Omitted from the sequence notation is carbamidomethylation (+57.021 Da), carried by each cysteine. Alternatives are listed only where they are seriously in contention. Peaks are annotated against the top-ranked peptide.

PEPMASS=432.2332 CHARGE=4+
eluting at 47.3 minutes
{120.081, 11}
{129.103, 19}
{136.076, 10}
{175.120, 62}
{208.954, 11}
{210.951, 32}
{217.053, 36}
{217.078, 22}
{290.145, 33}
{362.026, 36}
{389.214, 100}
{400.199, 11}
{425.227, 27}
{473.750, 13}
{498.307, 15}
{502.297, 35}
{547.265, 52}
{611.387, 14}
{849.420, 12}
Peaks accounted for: [(175.12, "y1 +R"), (290.15, "y2 +D"), (389.21, "y3 +V"), (502.30, "y4 +L"), (849.42, "b7-H2O"), (425.23, "b7-H2O^2"), (473.75, "b8-H2O^2"), (547.27, "b9-H2O^2"), (136.08, "imm Y")]
Peptide candidates:
1) EALPHRYPM[Oxidation]LLVDR, high
Calculated monoisotopic mass: 1724.9032 Da
Precursor mass error: +0.3 ppm
Explained intensity: 62%
Cleavages seen: 4 of 13
Protein: 3-hydroxyacyl-[acyl-carrier-protein] dehydratase FabZ (fabZ, A0AAX1K2D6)
Residues: 9-22
Neutral mass: 1724.904 Da
Order taken from the database: E1-L10

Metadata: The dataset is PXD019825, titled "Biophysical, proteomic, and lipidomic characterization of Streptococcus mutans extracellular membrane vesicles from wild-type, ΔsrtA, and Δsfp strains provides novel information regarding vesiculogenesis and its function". Sample organism: Streptococcus mutans serotype C. Recorded for this sample: material: cytoplasmic membrane; medium: Terleckyj defined medium; genotype: sfp deletion. Cleavage enzyme: trypsin. Instrument for these spectra: Q Exactive HF.